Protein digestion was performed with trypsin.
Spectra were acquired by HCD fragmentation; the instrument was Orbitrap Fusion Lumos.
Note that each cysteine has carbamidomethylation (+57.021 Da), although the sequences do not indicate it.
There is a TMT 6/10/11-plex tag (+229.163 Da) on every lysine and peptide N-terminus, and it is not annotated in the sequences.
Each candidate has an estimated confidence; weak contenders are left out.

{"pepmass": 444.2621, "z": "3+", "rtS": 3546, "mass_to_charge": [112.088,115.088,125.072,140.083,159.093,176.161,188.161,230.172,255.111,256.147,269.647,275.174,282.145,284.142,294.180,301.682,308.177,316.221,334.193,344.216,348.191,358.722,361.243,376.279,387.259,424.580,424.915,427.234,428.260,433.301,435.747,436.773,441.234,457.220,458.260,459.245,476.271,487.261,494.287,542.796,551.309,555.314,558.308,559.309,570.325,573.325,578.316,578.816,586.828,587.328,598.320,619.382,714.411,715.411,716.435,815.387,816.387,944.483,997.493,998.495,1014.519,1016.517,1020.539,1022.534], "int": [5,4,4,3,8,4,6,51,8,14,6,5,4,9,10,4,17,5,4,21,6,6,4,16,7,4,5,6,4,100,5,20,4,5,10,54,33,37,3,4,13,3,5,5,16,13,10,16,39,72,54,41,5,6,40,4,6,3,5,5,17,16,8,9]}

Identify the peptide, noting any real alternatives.
NDRPWGK (99%)

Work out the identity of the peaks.
376.279: y1
433.301: y2
619.382: y3
716.435: y4
358.722: y4++
436.773: y5++
494.287: y6++
344.216: b1
459.245: b2
308.177: b3++
301.682: y3-NH3++
428.260: y5-NH3++
441.234: b2-H2O
598.320: b3-NH3
348.191: b4-NH3++
316.221: a1
256.147: internal PW-CO
284.142: internal PW
112.088: immonium R-NH3
159.093: immonium W
230.172: whole tag

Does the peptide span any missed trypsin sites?
It has none.

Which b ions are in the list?
b1, b2 and b3.

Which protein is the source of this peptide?
Cephalosporin hydroxylase (Dhaf_4184, B8FTV0), residues 202 to 208.